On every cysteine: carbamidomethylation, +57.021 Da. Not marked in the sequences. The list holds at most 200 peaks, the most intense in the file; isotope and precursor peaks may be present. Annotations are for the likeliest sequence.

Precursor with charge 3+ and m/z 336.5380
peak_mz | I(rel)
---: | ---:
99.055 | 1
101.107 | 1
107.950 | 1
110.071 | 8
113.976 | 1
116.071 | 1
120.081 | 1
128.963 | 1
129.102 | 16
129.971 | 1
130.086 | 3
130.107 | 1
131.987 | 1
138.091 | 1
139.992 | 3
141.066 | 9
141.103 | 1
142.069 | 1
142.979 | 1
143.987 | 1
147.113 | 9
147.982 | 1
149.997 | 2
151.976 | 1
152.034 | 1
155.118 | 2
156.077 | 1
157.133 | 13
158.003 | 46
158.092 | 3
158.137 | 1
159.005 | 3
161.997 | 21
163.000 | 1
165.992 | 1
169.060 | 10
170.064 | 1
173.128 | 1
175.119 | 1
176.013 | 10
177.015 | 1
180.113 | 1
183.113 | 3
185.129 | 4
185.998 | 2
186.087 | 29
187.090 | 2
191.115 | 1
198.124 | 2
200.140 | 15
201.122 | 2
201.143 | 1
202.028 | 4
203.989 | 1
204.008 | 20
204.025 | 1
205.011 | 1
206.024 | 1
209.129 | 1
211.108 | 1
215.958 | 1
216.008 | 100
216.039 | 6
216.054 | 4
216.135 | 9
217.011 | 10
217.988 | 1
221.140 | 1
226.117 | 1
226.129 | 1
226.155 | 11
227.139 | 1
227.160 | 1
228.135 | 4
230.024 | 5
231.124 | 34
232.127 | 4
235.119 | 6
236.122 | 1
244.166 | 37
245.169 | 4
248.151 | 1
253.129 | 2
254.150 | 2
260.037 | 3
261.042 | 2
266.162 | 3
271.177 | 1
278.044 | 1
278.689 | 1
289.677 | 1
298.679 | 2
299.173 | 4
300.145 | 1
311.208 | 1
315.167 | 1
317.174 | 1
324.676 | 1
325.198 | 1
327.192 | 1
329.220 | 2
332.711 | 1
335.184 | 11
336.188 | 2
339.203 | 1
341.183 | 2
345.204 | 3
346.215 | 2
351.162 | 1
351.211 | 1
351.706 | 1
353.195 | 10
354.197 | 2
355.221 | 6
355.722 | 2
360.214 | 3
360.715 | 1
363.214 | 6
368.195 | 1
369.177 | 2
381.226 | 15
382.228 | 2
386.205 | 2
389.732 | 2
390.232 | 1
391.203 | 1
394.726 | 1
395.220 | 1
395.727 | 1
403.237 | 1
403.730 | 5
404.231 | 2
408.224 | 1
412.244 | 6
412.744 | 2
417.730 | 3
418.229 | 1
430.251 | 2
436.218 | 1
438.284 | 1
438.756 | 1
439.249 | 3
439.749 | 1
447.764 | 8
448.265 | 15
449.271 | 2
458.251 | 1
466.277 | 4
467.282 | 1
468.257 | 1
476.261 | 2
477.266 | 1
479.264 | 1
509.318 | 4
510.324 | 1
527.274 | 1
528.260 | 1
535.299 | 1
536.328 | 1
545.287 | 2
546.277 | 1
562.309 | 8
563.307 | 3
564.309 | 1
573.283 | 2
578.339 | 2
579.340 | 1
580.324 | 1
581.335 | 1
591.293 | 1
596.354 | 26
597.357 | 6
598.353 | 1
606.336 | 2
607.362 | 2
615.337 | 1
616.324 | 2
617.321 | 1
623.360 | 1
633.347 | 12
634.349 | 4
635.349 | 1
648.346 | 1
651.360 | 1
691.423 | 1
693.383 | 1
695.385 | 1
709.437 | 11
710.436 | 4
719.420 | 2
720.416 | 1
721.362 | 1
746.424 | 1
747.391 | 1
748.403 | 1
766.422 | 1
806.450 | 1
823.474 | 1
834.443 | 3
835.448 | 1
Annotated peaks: y1 +K 147.11, y2 +P 244.17, y3 +H 381.23, y3^2 191.12, y4 +K 509.32, y5 +S 596.35, y5^2 298.68, y6 +L 709.44, y6^2 355.22, y7 +N 823.47, y7^2 412.24, y8^2 +A 447.76, b2 +LA 185.13, b3 +N 299.17, y1-H2O 129.10, y1-NH3 130.09, y2-H2O 226.16, y2-NH3 227.14, y3-H2O 363.21, y5-H2O 578.34, y5-H2O^2 289.68, y6-H2O 691.42, y6-H2O^2 346.22, y7-NH3 806.45, y7-H2O^2 403.24, y7-NH3^2 403.73, y8-H2O^2 438.76, y8-NH3^2 439.25, b7-H2O 746.42, a2 157.13, a3 271.18, internal LSK-H2O 311.21, internal NLS 315.17, internal LSK 329.22, internal SKH-H2O 335.18, internal SKH 353.20, internal ANLS 386.21, internal LSKH 466.28, K immonium 101.11, H immonium 110.07, y1-H2O isotope 130.11, a2 isotope 158.14, y2-H2O isotope 227.16, y2 isotope 245.17, internal SKH-H2O isotope 336.19, internal SKH isotope 354.20, y6^2 isotope 355.72, y3 isotope 382.23, y7-NH3^2 isotope 404.23, y7^2 isotope 412.74, y8-NH3^2 isotope 439.75, internal LSKH isotope 467.28, y4 isotope 510.32, y5-H2O isotope 579.34, y5 isotope 597.36, y6 isotope 710.44
Shortlist:
  LANLSKHPK, 99%
Mods: none | Mass error: -0.2 ppm | Intensity explained: 34% | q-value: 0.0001 | Species: Mus musculus | Measured neutral mass: 1006.592 Da | Order not fixed by the main ion series: none

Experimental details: The sample originates from Mus musculus. Sample details: material: tibialis anterior muscle (pooled); extract: diGly (K-ε-GG) ubiquitin remnant peptide enrichment. Cleavage enzyme: trypsin. Spectra were recorded on Orbitrap Fusion Lumos using HCD fragmentation.